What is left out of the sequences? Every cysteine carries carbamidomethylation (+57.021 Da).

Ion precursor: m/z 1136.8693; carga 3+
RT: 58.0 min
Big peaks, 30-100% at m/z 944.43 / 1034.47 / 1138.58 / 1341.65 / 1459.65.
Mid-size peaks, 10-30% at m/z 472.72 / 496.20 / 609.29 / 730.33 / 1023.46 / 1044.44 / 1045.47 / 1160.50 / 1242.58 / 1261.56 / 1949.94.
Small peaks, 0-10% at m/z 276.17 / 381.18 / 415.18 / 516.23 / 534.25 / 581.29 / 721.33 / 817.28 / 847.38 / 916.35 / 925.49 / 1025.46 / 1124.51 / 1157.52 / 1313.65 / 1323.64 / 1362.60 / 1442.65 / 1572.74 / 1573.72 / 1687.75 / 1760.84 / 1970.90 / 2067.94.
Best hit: AILKPDESASDDVPPGEDLPTTDTPPTDEETR [0.90]
Modified residues: none; Chemical formula: C143H226N36O60; Calculated mass: 3407.5740 Da; Error: +3.5 ppm; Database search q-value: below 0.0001; Observed mass: 3407.586 Da
Ion assignments:
ion	m/z
y2	276.17
internal PPGE	381.18
internal GEDL	415.18
y8 2+	472.72
internal PPGED	496.20
internal PTTDT	516.23
y4	534.25
internal PPGEDL	609.29
y13-H2O 2+	721.33
y13 2+	730.33
y7	847.38
b9	925.49
y8	944.43
y19-H2O 2+	1025.46
y19 2+	1034.47
y9	1045.47
y10	1160.50
b12	1242.58
y11	1261.56
a13	1313.65
b13-H2O	1323.64
b13	1341.65
y12	1362.60
y13	1459.65
y14	1572.74
y15	1687.75
b19	1949.94
y19	2067.94

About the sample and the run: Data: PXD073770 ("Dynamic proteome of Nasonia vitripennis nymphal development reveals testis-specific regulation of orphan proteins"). Source organism: Nasonia vitripennis. The enzyme used for digestion was trypsin. The mass spectrometer was Q Exactive HF.